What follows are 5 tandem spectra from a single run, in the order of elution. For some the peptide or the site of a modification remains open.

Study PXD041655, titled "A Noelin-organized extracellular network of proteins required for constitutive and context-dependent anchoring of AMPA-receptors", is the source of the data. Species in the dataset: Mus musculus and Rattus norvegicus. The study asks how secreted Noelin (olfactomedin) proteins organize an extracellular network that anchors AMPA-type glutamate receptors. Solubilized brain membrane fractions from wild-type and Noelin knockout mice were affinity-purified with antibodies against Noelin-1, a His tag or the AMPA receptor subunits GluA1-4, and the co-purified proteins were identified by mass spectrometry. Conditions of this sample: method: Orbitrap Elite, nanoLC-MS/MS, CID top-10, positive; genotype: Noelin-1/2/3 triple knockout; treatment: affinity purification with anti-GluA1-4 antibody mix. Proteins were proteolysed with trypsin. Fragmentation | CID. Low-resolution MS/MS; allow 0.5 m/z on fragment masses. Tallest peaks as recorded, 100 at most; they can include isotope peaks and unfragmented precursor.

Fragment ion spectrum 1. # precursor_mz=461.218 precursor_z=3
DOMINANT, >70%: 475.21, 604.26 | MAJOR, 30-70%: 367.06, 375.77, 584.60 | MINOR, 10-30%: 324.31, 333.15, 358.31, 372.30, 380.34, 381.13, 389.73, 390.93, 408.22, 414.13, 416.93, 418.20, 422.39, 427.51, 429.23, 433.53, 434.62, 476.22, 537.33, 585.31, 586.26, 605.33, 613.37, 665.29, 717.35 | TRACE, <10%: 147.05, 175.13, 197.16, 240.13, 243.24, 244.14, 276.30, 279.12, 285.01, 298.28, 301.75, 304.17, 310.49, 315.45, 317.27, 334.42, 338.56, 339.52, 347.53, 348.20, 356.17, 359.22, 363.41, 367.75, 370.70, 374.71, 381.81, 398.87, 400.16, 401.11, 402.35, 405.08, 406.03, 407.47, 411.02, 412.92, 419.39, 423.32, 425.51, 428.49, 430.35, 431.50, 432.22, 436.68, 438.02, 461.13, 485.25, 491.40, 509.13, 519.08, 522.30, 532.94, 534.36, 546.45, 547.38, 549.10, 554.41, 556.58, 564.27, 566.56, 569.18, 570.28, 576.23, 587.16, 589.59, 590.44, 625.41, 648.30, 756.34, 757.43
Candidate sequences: {"K[+27.9949]NHEQLEGNER": 0.55, "[+27.9949]-KNHEQLEGNER": 0.30}
Too few site-determining ions to place the modification firmly.
Measured neutral mass: 1380.632 Da
Interpreted peaks (best match): 175.13 (y1) | 304.17 (y2) | 418.20 (y3) | 475.21 (y4) | 717.35 (y6) | 613.37 (y10++) | 408.22 (b3) | 537.33 (b4) | 665.29 (b5) | 333.15 (b5++) | 389.73 (b6++) | 400.16 (y3-H2O) | 586.26 (y5-H2O) | 324.31 (b5-H2O++) | 604.26 (y5 or b10++) | 419.39 (y3 isotope) | 476.22 (y4 isotope) | 587.16 (y5-H2O isotope)

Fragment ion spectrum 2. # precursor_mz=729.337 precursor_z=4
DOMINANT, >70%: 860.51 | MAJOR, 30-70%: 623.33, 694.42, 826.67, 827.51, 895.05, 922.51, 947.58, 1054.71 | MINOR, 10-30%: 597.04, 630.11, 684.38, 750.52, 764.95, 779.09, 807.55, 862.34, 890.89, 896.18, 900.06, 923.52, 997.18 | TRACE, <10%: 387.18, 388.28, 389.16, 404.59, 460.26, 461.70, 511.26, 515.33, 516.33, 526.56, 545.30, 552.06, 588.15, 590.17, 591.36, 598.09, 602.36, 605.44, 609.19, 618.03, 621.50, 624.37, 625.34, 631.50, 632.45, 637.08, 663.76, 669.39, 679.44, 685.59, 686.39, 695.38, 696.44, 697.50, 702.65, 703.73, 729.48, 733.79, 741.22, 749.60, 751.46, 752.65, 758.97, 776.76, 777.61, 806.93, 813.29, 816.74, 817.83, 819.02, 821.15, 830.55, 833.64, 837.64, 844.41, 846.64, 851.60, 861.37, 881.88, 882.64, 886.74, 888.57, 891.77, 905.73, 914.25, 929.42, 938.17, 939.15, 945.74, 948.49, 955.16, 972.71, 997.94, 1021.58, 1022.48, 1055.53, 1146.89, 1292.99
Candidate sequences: {"NHEQLEGNERYEGYC[+71.0371]VDLAYEIAK": 0.75}
Measured neutral mass: 2913.319 Da
Interpreted peaks: 460.26 (y4) | 623.33 (y5) | 694.42 (y6) | 807.55 (y7) | 922.51 (y8) | 1021.58 (y9) | 750.52 (b12++) | 779.09 (b13++) | 860.51 (b14++) | 947.58 (b15++) | 1054.71 (b17++) | 862.34 (b21+++) | 900.06 (b22+++) | 741.22 (b18+++ or b12-H2O++) | 997.18 (y16++ or b16++) | 624.37 (y5 isotope) | 695.38 (y6 isotope) | 923.52 (y8 isotope) | 1022.48 (y9 isotope)

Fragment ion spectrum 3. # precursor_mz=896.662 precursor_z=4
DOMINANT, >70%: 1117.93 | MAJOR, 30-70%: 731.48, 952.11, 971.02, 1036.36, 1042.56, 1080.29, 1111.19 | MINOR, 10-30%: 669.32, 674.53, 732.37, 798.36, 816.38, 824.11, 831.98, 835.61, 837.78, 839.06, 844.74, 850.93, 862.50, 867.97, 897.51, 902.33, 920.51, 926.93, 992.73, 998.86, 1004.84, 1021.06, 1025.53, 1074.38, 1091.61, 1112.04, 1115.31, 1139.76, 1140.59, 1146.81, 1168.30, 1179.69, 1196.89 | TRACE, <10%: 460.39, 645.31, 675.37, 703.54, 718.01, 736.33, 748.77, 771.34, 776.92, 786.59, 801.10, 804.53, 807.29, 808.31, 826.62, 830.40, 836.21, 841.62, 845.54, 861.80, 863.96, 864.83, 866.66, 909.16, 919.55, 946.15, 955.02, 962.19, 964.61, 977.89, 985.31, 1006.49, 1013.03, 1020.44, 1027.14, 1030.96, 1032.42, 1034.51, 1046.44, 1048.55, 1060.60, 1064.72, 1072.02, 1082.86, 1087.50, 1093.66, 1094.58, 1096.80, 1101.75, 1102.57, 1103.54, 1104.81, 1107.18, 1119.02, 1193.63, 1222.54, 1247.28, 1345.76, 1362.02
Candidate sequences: {"KEC[+57.0215]ENC[+57.0215]DC[+57.0215]LQGFQLTHSLGGGTGS[+27.9949]GMGTLLISK": 0.85}
Modifications: carbamidomethylation on C3, carbamidomethylation on C6, carbamidomethylation on C8 and formylation on S24; Matched intensity: 44%; Backbone bonds with an ion: 15 of 32; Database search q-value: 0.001; Protein: Tubulin beta-3 chain (Tubb3, Q9ERD7); Taxon: Mus musculus; Measured neutral mass: 3582.619 Da
Interpreted peaks: 674.53 (y6) | 731.48 (y7) | 862.50 (y8) | 919.55 (y9) | 1034.51 (y10) | 1091.61 (y11) | 669.32 (b10++) | 835.61 (b13++) | 1111.19 (b18++) | 1139.76 (b19++) | 1168.30 (b20++) | 1196.89 (b21++) | 1247.28 (b22++) | 831.98 (b22+++) | 952.11 (b26+++) | 971.02 (b27+++) | 1042.56 (b29+++) | 1080.29 (b30+++) | 1117.93 (b31+++) | 1345.76 (y15-H2O) | 850.93 (y18++ or b23+++) | 732.37 (y7 isotope)

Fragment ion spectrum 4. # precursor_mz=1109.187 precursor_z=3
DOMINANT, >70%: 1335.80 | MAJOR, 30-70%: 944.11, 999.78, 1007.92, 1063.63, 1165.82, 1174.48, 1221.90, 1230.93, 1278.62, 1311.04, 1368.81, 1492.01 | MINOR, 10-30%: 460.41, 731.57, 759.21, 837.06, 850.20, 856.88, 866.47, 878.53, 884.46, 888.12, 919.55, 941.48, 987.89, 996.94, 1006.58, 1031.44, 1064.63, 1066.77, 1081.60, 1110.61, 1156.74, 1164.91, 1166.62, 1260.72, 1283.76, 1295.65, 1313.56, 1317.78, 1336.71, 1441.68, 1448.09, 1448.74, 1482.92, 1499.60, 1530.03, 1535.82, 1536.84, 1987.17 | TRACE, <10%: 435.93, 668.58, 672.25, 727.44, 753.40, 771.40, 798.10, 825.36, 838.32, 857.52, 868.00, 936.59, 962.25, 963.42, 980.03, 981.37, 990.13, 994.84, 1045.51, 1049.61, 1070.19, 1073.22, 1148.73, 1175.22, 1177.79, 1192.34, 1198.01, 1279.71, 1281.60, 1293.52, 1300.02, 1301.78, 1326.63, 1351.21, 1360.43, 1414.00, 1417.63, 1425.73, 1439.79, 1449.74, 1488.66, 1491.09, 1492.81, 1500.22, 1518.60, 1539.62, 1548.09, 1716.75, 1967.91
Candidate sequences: {"E[+14.0157]AESC[+57.0215]DC[+57.0215]LQGFQLTHSLGGGTGSGMGTLLISK": 0.45, "EAE[+14.0157]SC[+57.0215]DC[+57.0215]LQGFQLTHSLGGGTGSGMGTLLISK": 0.45}
Too few site-determining ions to place the modification firmly.
Measured neutral mass: 3324.539 Da
Interpreted peaks (best match): 460.41 (y4) | 731.57 (y7) | 919.55 (y9) | 1006.58 (y10) | 1063.63 (y11) | 1221.90 (y13) | 1278.62 (y14) | 1335.80 (y15) | 668.58 (y15++) | 1448.74 (y16) | 1535.82 (y17) | 837.06 (y18++) | 944.11 (y20++) | 1007.92 (y21++) | 1174.48 (y24++) | 1230.93 (y25++) | 1311.04 (y26++) | 1448.09 (y28++) | 1492.01 (y29++) | 866.47 (b7) | 1326.63 (b26++) | 1045.51 (y11-H2O) | 1260.72 (y14-H2O) | 878.53 (y19-H2O++) | 1301.78 (y26-H2O++) | 1482.92 (y29-H2O++) | 1293.52 (b11-H2O) | 838.32 (a7) | 1081.60 (b20++ or y22++) | 1317.78 (b26-H2O++ or y15-H2O) | 1064.63 (y11 isotope) | 1279.71 (y14 isotope) | 1336.71 (y15 isotope) | 1449.74 (y16 isotope) | 1536.84 (y17 isotope)

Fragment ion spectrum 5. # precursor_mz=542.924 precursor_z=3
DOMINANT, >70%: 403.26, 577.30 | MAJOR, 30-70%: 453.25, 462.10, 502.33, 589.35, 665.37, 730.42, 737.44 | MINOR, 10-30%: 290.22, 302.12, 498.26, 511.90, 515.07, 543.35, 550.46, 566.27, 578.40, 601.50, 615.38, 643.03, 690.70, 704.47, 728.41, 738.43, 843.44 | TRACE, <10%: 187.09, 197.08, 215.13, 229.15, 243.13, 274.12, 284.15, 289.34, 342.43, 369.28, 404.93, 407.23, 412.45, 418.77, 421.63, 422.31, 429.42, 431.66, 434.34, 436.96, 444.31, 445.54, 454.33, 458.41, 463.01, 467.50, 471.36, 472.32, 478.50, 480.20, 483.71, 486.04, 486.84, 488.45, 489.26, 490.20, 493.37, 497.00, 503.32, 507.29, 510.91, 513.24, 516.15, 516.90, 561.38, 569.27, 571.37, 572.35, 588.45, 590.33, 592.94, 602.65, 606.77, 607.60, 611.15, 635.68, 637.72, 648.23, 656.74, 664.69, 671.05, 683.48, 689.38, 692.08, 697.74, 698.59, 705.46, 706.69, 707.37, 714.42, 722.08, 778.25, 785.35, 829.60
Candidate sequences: {"TIQFVDWC[+57.0215]PT[+27.9949]GFK": 0.85}
Modifications: carbamidomethylation on C8 and formylation on T10; Matched intensity: 27%; Backbone bonds with an ion: 7 of 12; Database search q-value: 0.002; Measured neutral mass: 1625.750 Da
Interpreted peaks: 480.20 (y4) | 577.30 (y5) | 737.44 (y6) | 369.28 (y6++) | 462.10 (y7++) | 643.03 (y10++) | 215.13 (b2) | 589.35 (b5) | 704.47 (b6) | 578.40 (y5 isotope) | 590.33 (b5 isotope) | 705.46 (b6 isotope) | 738.43 (y6 isotope)